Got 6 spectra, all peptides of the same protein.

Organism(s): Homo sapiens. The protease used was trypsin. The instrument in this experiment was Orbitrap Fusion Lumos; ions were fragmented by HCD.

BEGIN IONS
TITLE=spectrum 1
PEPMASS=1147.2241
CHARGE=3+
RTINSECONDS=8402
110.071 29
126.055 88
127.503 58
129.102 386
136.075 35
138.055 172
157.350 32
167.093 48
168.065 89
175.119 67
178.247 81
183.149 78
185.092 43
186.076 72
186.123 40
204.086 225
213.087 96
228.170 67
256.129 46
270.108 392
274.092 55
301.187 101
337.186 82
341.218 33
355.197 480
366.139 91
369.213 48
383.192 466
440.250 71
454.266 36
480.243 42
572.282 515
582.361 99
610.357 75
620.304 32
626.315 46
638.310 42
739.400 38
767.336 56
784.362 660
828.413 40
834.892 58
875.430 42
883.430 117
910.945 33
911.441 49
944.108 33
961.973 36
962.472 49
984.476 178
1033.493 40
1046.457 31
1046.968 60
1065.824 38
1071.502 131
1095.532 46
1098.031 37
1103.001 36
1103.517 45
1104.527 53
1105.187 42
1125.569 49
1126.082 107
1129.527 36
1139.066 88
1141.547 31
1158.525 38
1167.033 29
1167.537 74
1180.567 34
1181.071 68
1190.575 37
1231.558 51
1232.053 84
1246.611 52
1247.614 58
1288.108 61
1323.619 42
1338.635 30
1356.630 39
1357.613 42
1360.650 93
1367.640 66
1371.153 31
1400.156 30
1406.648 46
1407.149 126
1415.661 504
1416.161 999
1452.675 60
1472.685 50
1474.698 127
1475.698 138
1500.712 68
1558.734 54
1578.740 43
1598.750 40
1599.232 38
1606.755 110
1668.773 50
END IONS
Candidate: KVPDGLPSALEQLYMEH[Carbamidomethyl]NNVYTVPDSYFR
Posterior probability: 90%
Next best: none
Annotated peaks: y1 175.119 | y4 572.282 | y6 784.362 | y7 883.430 | y8 984.476 | y10 1246.611 | y11 1360.650 | y12 1474.698 | y13 1668.773 | y13++ 834.892 | y16++ 1046.457 | y17++ 1103.001 | y18++ 1167.033 | y19++ 1231.558 | y20++ 1288.108 | y21++ 1323.619 | y23++ 1415.661 | y25++ 1500.712 | y27++ 1606.755 | y27+++ 1071.502 | y28+++ 1104.527 | b2 228.170 | b4 440.250 | b6 610.357 | y6-NH3 767.336 | y9-H2O 1129.527 | y18-NH3++ 1158.525 | y23-H2O++ 1406.648 | y23-NH3++ 1407.149 | b5-NH3 480.243 | a6 582.361 | p-NH3+++ 1141.547 | int PSA 256.129 | int PDG 270.108 | int GLPS 355.197 | int LPSA 369.213 | int PDGL 383.192 | int PSALEQ 626.315 | immonium H 110.071 | immonium Y 136.075 | y16++ isotope 1046.968 | y18++ isotope 1167.537 | y19++ isotope 1232.053 | y10 isotope 1247.614 | y23++ isotope 1416.161 | y12 isotope 1475.698

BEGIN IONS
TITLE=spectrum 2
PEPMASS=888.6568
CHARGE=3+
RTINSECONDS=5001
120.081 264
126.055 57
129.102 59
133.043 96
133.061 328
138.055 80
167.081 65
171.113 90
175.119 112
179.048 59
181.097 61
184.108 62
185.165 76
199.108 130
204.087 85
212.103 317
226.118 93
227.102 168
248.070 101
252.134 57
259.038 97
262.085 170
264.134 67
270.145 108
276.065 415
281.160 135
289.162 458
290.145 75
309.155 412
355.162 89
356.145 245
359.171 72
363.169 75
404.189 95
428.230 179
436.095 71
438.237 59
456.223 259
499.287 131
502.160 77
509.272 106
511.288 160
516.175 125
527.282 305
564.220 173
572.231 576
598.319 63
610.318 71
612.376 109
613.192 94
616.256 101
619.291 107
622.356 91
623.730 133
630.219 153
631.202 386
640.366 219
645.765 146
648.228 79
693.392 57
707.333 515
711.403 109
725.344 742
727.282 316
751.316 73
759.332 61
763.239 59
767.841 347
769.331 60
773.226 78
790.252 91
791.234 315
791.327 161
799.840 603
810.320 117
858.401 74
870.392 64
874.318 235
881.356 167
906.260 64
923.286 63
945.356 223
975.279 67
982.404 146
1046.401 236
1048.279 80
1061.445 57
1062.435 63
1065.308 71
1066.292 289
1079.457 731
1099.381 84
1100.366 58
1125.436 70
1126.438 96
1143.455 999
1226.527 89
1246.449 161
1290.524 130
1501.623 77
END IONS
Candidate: DC[Carbamidomethyl]PQ[Deamidated]EC[Carbamidomethyl]DC[Carbamidomethyl]PPNFPTAM[Oxidation]YC[Carbamidomethyl]DNR
Posterior probability: 95%
Next best: none
Annotated peaks: y1 175.119 | y2 289.162 | y3 404.189 | y4 564.220 | y5 727.282 | y6 874.318 | y7 945.356 | y8 1046.401 | y9 1143.455 | y9++ 572.231 | y10 1290.524 | y10++ 645.765 | y12 1501.623 | y12++ 751.316 | y13++ 799.840 | b2 276.065 | b4 502.160 | b5 631.202 | b6 791.234 | b7 906.260 | b8 1066.292 | y6-CH4SO 810.320 | y7-CH4SO 881.356 | y8-CH4SO 982.404 | y9-CH4SO 1079.457 | y9-H2O 1125.436 | y9-NH3 1126.438 | y10-CH4SO 1226.527 | y13-CH4SO++ 767.841 | y13-NH3++ 791.327 | b5-H2O 613.192 | b6-H2O 773.226 | b8-H2O 1048.279 | a2 248.070 | a6 763.239 | int PT-CO 171.113 | int PT-H2O 181.097 | int PN-CO 184.108 | int PT 199.108 | int PN 212.103 | int PQ[Deamidated] 227.102 | int PTA-H2O 252.134 | int PTA 270.145 | int PPN 309.155 | int PQ[Deamidated]E 356.145 | int PNF 359.171 | int C[Carbamidomethyl]DC[Carbamidomethyl] 436.095 | int PPNF 456.223 | int C[Carbamidomethyl]PQ[Deamidated]E 516.175 | immonium F 120.081 | immonium C(cam) 133.043

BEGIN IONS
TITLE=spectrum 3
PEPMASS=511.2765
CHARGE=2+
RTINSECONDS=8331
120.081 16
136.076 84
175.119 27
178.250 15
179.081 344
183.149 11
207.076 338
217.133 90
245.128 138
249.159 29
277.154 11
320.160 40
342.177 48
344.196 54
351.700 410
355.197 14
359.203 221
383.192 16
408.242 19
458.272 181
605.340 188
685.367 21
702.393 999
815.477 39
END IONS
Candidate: [Carbamyl]-YLPFVPSR
Posterior probability: 90%
Next best: none
Annotated peaks: y1 175.119 | y3 359.203 | y4 458.272 | y5 605.340 | y6 702.393 | y6++ 351.700 | y7 815.477 | y7++ 408.242 | b1 207.076 | b2 320.160 | y3-NH3 342.177 | y6-NH3 685.367 | a1 179.081 | int PF-CO 217.133 | int PF 245.128 | int PFV 344.196 | immonium F 120.081 | immonium Y 136.076

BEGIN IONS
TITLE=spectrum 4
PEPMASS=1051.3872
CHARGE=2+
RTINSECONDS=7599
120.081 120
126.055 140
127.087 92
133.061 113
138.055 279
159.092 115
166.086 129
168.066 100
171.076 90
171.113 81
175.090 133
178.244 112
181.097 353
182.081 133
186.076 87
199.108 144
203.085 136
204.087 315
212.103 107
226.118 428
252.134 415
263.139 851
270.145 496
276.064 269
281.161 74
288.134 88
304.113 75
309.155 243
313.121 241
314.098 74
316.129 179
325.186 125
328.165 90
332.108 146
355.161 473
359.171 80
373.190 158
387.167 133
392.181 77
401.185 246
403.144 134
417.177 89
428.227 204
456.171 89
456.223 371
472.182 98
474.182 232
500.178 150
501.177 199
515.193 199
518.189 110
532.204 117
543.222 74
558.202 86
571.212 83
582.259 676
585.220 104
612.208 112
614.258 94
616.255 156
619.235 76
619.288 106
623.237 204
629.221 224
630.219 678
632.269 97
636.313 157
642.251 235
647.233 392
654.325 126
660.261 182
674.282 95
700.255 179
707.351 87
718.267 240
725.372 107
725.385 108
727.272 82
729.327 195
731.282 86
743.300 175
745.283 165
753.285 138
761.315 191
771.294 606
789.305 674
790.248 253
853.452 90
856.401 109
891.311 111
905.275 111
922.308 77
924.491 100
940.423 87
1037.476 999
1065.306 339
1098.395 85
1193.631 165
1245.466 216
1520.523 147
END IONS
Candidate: DC[Carbamidomethyl]PQEC[Carbamidomethyl]DC[Carbamidomethyl]PPNFPTAMY
Posterior probability: 99%
Next best: none
Annotated peaks: y1 182.081 | y2 313.121 | y5 582.259 | y6 729.327 | y8 940.423 | y9 1037.476 | b2 276.064 | b4 501.177 | b5 630.219 | b6 790.248 | b7 905.275 | b8 1065.306 | b12 1520.523 | b5-H2O 612.208 | int PTA-H2O 252.134 | int PTA 270.145 | int PPN 309.155 | int PQE 355.161 | int PNF 359.171 | int PTAM 401.185 | int PPNF 456.223 | int C[Carbamidomethyl]PQE 515.193 | int PPNFPT 654.325 | immonium F 120.081

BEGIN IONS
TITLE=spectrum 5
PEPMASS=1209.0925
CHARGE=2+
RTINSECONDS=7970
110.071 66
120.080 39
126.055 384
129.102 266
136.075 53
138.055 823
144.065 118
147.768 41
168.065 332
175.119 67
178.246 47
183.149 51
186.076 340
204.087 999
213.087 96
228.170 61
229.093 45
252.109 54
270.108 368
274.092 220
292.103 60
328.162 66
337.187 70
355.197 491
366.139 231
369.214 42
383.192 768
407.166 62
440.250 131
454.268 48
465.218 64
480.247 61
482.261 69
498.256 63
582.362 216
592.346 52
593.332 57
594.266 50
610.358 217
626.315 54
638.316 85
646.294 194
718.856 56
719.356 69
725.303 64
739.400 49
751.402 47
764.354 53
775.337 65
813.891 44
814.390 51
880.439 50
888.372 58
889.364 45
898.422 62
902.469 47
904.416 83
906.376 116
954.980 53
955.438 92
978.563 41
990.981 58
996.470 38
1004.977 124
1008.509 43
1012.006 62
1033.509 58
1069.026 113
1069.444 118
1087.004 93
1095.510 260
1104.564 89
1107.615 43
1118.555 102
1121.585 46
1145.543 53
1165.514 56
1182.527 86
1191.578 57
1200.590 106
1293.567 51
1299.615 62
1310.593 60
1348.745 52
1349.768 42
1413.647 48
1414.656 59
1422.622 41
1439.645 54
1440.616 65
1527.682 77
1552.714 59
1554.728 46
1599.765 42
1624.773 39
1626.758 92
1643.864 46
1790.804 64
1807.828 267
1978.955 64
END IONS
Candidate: KVPDGLPSALEQLYMEHNNVY
Posterior probability: 99%
Next best: none
Annotated peaks: y5 646.294 | y6 775.337 | y7 906.376 | y8 1069.444 | y9 1182.527 | y10 1310.593 | y11 1439.645 | y12 1552.714 | y15 1807.828 | y15++ 904.416 | y19++ 1095.510 | b2 228.170 | b4 440.250 | b6 610.358 | b10 978.563 | b11 1107.615 | b13 1348.745 | b17++ 954.980 | b18++ 1012.006 | b19++ 1069.026 | b20++ 1118.555 | y7-H2O 888.372 | y7-NH3 889.364 | y9-NH3 1165.514 | y10-NH3 1293.567 | y11-NH3 1422.622 | y15-NH3 1790.804 | y19-NH3++ 1087.004 | b5-NH3 480.247 | b6-H2O 592.346 | b6-NH3 593.332 | a6 582.362 | p-NH3++ 1200.590 | int PDG 270.108 | int NNV 328.162 | int GLPS 355.197 | int LPSA 369.214 | int PDGL 383.192 | int HNNV 465.218 | int PSALE 498.256 | int PSALEQ 626.315 | immonium H 110.071 | immonium Y 136.075

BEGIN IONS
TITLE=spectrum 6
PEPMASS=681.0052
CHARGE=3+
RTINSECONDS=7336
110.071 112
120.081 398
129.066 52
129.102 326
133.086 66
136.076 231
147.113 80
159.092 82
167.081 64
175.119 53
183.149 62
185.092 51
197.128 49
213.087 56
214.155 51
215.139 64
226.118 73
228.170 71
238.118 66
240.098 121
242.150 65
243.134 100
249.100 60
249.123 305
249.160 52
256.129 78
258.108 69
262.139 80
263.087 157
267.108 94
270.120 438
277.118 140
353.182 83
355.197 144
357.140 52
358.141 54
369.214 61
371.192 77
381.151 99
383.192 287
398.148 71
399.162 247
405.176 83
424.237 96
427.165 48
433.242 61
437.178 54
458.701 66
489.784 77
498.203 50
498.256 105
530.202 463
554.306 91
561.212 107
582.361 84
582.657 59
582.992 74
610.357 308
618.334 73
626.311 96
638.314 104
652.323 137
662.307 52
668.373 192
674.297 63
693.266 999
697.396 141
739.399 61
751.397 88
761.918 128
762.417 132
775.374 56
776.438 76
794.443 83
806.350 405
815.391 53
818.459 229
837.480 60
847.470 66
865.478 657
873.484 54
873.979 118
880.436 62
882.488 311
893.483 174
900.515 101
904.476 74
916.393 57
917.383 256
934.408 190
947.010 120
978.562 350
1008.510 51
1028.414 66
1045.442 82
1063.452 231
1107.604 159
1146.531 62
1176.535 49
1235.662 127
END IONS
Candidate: KVPDGLPSALEQLYMEHN
Posterior probability: 99%
Next best: none
Annotated peaks: y2 270.120 | y3 399.162 | y4 530.202 | y5 693.266 | y6 806.350 | y7 934.408 | y8 1063.452 | y9 1176.535 | b2 228.170 | b6 610.357 | b8 794.443 | b9 865.478 | b9++ 433.242 | b10 978.562 | b10++ 489.784 | b11 1107.604 | b11++ 554.306 | b12 1235.662 | b12++ 618.334 | y3-H2O 381.151 | y7-H2O 916.393 | y7-NH3 917.383 | y7-H2O++ 458.701 | y8-H2O 1045.442 | b8-H2O 776.438 | b9-H2O 847.470 | b9-H2O++ 424.237 | a6 582.361 | a9 837.480 | int PS-H2O 167.081 | int PS 185.092 | int VP 197.128 | int PD 213.087 | int QL-CO 214.155 | int LE-CO 215.139 | int PSA-H2O 238.118 | int EQ-H2O 240.098 | int QL 242.150 | int LE 243.134 | int EH-H2O 249.100 | int PSA 256.129 | int EQ 258.108 | int EH 267.108 | int LEQ-H2O 353.182 | int GLPS 355.197 | int LPSA 369.214 | int LEQ 371.192 | int PDGL 383.192 | int MEH 398.148 | int PSALE 498.256 | int YMEH 561.212 | int PSALEQ 626.311 | immonium H 110.071 | immonium Y 136.076

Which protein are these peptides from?
Fibromodulin (FMOD, Q06828).

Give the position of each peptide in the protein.
DCPQECDCPPNFPTAMY (75-91), DCPQECDCPPNFPTAMYCDNR (75-95), YLPFVPSR (99-106), KVPDGLPSALEQLYMEHN (237-254), KVPDGLPSALEQLYMEHNNVY (237-257), KVPDGLPSALEQLYMEHNNVYTVPDSYFR (237-265).

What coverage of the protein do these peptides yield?
The peptides cover 58 of the 376 residues, i.e. 15%.